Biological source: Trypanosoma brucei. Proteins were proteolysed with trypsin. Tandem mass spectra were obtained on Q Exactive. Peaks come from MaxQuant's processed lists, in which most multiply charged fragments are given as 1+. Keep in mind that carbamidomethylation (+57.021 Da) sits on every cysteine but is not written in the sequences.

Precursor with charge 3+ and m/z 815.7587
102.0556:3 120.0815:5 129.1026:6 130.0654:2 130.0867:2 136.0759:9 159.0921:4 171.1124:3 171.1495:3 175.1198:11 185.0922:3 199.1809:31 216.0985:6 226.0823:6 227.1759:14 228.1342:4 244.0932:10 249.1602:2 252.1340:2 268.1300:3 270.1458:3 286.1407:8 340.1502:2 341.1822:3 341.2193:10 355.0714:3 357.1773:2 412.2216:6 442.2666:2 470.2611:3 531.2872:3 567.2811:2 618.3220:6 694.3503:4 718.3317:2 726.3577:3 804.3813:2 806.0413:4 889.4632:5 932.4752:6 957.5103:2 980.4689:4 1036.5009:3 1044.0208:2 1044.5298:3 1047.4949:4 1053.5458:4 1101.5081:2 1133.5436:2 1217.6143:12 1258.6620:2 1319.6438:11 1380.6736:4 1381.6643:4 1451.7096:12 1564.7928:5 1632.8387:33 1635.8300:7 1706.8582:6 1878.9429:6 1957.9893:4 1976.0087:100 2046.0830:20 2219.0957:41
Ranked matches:
* IINEPTAAAIAYGLDKADEGKER (prob. 99%)
Theoretical neutral mass: 2444.2547 Da
Precursor error: -0.2 ppm
Matched intensity: 73%
Bond coverage: 16 of 22
Residues whose order the peaks leave open: G13-L14, A17-D18, E19-E22
Ions assigned:
102.06	imm. E
136.08	imm. Y
171.11	internal GL
175.12	y1
199.18	a2
216.10	internal NE-CO
226.08	internal NE-H2O
227.18	b2
228.13	internal IN
244.09	internal NE
252.13	internal PTA-H2O
270.15	internal PTA
286.14	internal GLD
341.18	internal PTAA
341.22	b3
357.18	internal INE
412.22	internal PTAAA
442.27	a4
470.26	b4
618.32	y5
726.36	y13 2+
804.38	y7
889.46	y17 2+
932.48	y8
1044.02	y20-H2O 2+
1044.53	y20-NH3 2+
1047.49	y9
1217.61	y11
1380.67	y12
1451.71	y13
1564.79	y14
1635.83	y15
1706.86	y16
1878.94	y18
1957.99	y19-H2O
1976.01	y19
2219.10	y21